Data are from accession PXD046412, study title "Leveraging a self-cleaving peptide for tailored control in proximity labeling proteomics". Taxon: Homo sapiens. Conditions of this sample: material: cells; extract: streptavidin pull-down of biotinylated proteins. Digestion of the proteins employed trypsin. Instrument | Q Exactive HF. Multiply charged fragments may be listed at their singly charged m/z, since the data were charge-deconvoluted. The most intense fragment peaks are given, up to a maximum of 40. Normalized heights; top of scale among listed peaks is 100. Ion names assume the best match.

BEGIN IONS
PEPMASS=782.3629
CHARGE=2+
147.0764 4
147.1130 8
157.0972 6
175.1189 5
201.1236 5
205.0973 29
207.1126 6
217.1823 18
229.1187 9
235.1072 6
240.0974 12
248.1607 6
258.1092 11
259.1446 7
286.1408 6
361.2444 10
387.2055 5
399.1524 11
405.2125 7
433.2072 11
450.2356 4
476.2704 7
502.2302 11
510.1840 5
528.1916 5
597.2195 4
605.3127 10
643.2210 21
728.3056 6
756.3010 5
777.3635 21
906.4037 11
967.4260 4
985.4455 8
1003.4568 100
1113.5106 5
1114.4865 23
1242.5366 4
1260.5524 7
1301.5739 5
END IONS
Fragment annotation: {"y1": 147.1130, "y2": 248.1607, "y3": 361.2444, "y4": 476.2704, "y5": 605.3127, "y7": 777.3635, "y8": 906.4037, "y9": 1003.4568, "y9++": 502.2302, "y11": 1260.5524, "b2": 205.0973, "b4": 433.2072, "y9-H2O": 985.4455, "y10-H2O": 1113.5106, "y10-NH3": 1114.4865, "y11-H2O": 1242.5366, "a4": 405.2125, "int GV": 157.0972, "int VE-CO": 201.1236, "int VE": 229.1187, "int EQ-H2O": 240.0974, "int EQ": 258.1092, "int GVE": 286.1408, "int PEGD": 399.1524, "int PEGDE": 528.1916, "int PEGDED": 643.2210}
Top hit: FGVEQPEGDEDLTK, probability 99%
Mods: none
Chemical formula: C67H102N16O27
Calculated mass: 1562.7100 Da
Precursor error: +0.8 ppm
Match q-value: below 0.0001
Organism: Homo sapiens
Observed mass: 1562.711 Da
Order not shown by the fragments: F1-G2, G8-D9